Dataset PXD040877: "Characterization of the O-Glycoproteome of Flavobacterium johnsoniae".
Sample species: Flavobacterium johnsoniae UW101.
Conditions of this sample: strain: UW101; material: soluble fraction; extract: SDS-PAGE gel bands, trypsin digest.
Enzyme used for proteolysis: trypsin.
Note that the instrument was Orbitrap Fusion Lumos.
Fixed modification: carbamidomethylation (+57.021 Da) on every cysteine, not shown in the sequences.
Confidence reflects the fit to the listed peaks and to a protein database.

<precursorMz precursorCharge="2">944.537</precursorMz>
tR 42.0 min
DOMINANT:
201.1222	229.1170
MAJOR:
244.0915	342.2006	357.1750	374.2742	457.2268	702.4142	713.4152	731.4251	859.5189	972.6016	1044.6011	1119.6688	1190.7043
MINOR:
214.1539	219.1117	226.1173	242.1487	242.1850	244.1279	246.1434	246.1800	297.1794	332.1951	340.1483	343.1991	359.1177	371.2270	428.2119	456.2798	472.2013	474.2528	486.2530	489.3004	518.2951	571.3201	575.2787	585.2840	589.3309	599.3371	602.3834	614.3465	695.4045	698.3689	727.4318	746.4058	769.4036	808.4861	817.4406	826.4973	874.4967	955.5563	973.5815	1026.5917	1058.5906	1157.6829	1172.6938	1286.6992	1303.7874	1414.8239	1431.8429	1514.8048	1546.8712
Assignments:
246.1800 y2
374.2742 y3
489.3004 y4
602.3834 y5
731.4251 y6
859.5189 y7
972.6016 y8
1119.6688 y9
1190.7043 y10
1303.7874 y11
1431.8429 y12
1546.8712 y13
229.1170 b2
342.2006 b3
457.2268 b4
585.2840 b5
698.3689 b6
769.4036 b7
1286.6992 b11
1514.8048 b13
713.4152 y6-H2O
1172.6938 y10-H2O
1414.8239 y12-NH3
201.1222 a2
214.1539 internal-QI-CO
219.1117 internal-AF
242.1487 internal-QI
242.1850 internal-IK
244.0915 internal-DQ
244.1279 internal-DK
332.1951 internal-IAF
357.1750 internal-LDQ
371.2270 internal-IKE
428.2119 internal-DQIA
456.2798 internal-IDKV
486.2530 internal-KEID
518.2951 internal-FIKE
Top candidate: DLLDQIAFIKEIDKVK (99%)
Modified residues: none | Elemental formula: C87H146N20O26 | Calculated mass: 1887.0717 Da | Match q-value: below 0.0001 | Source protein: Metal dependent phosphohydrolase (Fjoh_4880, A5FA91) | Protein positions: 31-46 | Taxon: Flavobacterium johnsoniae | Order not shown by the fragments: D1-L2, V15-K16